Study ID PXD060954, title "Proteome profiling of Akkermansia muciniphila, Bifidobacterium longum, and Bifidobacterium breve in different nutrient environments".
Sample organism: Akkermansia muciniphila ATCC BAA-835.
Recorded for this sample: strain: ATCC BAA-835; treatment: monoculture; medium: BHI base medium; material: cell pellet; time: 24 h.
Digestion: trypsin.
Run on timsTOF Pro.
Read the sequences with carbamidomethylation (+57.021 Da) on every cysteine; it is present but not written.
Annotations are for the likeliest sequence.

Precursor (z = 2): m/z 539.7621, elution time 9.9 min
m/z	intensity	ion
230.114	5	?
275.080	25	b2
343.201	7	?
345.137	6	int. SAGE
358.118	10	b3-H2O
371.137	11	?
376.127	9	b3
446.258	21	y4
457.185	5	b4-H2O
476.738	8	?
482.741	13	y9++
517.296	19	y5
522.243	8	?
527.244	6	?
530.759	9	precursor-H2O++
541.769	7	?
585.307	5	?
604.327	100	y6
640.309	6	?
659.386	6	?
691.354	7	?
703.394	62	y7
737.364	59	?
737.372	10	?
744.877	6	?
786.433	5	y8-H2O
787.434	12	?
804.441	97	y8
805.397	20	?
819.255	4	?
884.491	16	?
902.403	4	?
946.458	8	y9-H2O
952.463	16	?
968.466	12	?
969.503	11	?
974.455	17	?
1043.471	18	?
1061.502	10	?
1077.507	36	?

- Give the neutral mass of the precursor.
  1077.510 Da, obtained as 2 × (m/z − 1.00728).

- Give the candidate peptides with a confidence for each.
  NCTVSAGELK (0.99)

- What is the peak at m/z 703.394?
  What appears at m/z 703.394 is y7, namely the last 7 residues (VSAGELK), charge 1+.

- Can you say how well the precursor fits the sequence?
  m/z calculated: 539.7635. Resulting error: -2.6 ppm.